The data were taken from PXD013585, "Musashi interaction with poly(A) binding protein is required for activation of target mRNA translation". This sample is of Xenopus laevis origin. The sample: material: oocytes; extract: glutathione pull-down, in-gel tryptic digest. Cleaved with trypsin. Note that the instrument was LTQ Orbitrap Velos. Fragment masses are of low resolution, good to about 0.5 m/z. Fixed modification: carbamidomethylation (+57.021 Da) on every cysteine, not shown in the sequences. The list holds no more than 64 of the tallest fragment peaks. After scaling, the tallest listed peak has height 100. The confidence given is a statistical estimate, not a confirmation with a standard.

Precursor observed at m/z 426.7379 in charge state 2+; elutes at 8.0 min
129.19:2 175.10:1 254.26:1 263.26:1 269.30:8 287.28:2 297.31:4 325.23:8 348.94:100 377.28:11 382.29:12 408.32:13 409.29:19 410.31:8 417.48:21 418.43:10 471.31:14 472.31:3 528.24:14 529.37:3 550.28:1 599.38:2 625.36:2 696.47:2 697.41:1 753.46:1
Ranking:
- RFLSSSR - about even, 45%
- LNPPQQR - less likely, 10%
- something unlisted - about even, 45%
Different peptides fit this precursor.
Fragment assignments, assuming the first: 348.94 y(6)^2+ or y(3), 417.48 b(3), 287.28 b(2)-17, 696.47 y(6), 129.19 a(1), 175.10 y(1), 697.41 y(6) 13C